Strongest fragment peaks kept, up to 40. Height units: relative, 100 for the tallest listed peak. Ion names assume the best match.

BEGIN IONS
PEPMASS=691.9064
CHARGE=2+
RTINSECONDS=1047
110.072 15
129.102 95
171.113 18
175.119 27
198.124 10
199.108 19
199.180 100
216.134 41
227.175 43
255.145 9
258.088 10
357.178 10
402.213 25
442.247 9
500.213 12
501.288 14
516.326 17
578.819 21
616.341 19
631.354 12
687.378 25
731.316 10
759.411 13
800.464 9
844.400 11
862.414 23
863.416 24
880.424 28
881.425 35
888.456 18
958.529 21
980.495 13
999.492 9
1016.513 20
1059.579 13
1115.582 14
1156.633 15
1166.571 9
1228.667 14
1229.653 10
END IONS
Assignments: 616.34 (y6); 687.38 (y7 +A); 800.46 (y8 +I); 958.53 (y10 +GT); 1059.58 (y11 +T); 1156.63 (y12 +P); 578.82 (y12^2+); 227.18 (b2 +IL); 129.10 (y1-H2O); 199.18 (a2); 357.18 (int PTGT)
Candidate: ILPTGTIAGGINQK
Posterior probability: 0.90
Modifications: none | Error: +3.9 ppm | Cleavages seen: 6 of 13 | Protein match: Beta-glucosidase (LOC100822045, I1I8G4) | Protein's organism: Brachypodium distachyon | Neutral mass: 1381.798 Da
Probably mixed in: LLEYGHMLVQEQDNVKR [z=3] - 175.12 (y1); 516.33 (y4); 631.35 (y5); 759.41 (y6); 844.40 (b7); 888.46 (y7); 1016.51 (y8); 1115.58 (y9); 1228.67 (y10)

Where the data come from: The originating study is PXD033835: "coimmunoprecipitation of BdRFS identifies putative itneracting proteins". organism=Brachypodium distachyon. Sample details: material: leaf; health: healthy; extract: co-immunoprecipitation eluate, in-gel trypsin digest. enzyme=trypsin. Recorded with HCD fragmentation (instrument: Q Exactive HF).